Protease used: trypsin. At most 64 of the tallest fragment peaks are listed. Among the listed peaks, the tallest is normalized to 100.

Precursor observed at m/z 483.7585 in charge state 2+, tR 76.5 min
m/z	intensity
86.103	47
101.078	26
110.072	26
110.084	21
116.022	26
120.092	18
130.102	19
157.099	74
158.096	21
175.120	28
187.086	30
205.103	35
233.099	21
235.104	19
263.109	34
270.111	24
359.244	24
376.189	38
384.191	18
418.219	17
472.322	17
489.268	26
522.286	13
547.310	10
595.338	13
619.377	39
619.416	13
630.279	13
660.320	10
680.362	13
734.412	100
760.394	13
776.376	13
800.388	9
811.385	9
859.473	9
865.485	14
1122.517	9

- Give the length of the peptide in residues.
  Length: 8 residues.

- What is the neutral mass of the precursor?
  965.502 Da; that is (m/z − 1.00728) times 2.

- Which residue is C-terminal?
  Arginine [R].

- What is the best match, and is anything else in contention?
  TMDFLIAR
Confidence in the match: 0.99

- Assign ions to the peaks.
  158.10  y1-17
175.12  y1
205.10  a2
233.10  b2
359.24  y3
376.19  int DFL
472.32  y4
489.27  int DFLI
619.38  y5
734.41  y6
865.49  y7